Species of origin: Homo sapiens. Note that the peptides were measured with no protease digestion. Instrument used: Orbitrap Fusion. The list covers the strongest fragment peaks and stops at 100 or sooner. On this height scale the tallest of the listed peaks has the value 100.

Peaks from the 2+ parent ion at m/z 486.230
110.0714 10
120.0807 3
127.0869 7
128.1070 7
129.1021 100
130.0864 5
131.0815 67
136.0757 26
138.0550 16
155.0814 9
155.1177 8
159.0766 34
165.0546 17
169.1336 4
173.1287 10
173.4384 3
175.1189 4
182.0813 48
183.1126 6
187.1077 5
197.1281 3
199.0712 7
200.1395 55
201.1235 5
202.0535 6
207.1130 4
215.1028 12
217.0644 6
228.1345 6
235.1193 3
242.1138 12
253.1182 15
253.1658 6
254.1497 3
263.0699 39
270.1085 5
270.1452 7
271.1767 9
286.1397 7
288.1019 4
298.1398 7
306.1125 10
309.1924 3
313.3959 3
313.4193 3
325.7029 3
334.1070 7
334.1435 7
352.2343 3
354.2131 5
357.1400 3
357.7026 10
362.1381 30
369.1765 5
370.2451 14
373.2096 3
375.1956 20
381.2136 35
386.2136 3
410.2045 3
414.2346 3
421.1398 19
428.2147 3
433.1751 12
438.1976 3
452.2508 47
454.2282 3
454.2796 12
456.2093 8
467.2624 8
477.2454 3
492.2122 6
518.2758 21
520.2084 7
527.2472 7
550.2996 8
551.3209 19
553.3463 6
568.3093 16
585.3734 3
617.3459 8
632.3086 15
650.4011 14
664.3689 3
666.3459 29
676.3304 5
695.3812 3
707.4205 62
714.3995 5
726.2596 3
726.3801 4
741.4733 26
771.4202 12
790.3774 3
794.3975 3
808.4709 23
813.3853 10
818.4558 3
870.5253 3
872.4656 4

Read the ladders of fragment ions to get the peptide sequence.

At charge 2+, a precursor m/z of 486.230 gives a neutral mass of 970.445 Da.

y ladder from the C-terminus, baseline water + proton = 19.018:
y1 182.0813: +163.0635 = Y
y2 253.1182: +71.0369 = A
y3 381.2136: +128.0954 = K
y4 452.2508: +71.0372 = A
y5 551.3209: +99.0701 = V
y6 666.3459: +115.0250 = D
y7 813.3853: +147.0394 = M(+15.99)
Intact peptide (MH+) less the final y ion: 158.07 = tentatively A + S, or G + T, order unknown

b series, read from the N-terminus, beginning at a proton (1.007):
b2 159.0766: +158.0693 = tentatively A + S, or G + T, order unknown
b3 306.1125: +147.0359 = M(+15.99)
b4 421.1398: +115.0273 = D
b5 520.2084: +99.0686 = V
b ion 790.3774: +270.1690 = an open gap
Going from the last b ion to the whole peptide (MH+ minus water): 163.06 = Y

The steps fix [158.0693 Da]M[Oxidation]DVAKAY, where a mass stands for residues that they leave open.

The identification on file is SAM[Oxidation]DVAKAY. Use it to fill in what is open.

- SA: calculated 158.069, observed 158.0693
Total: 970.443 Da calculated, 970.445 Da from the precursor.

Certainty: firm
Marked peaks: 182.0813 [y1] | 253.1182 [y2] | 381.2136 [y3] | 452.2508 [y4] | 551.3209 [y5] | 666.3459 [y6] | 813.3853 [y7] | 159.0766 [b2] | 306.1125 [b3] | 421.1398 [b4] | 520.2084 [b5] | 790.3774 [b8] | 242.1138 [b3-CH4SO] | 288.1019 [b3-H2O] | 357.1400 [b4-CH4SO] | 456.2093 [b5-CH4SO] | 527.2472 [b6-CH4SO] | 726.3801 [b8-CH4SO] | 131.0815 [a2] | 492.2122 [a5] | 454.2282 [prec-CH4SO²⁺] | 271.1767 [int. AKA] | 286.1397 [int. DVA] | 334.1070 [int. AM[Oxidation]D] | 362.1381 [int. M[Oxidation]DV] | 370.2451 [int. VAKA] | 414.2346 [int. DVAK] | 433.1751 [int. AM[Oxidation]DV] | 136.0757 [immonium Y]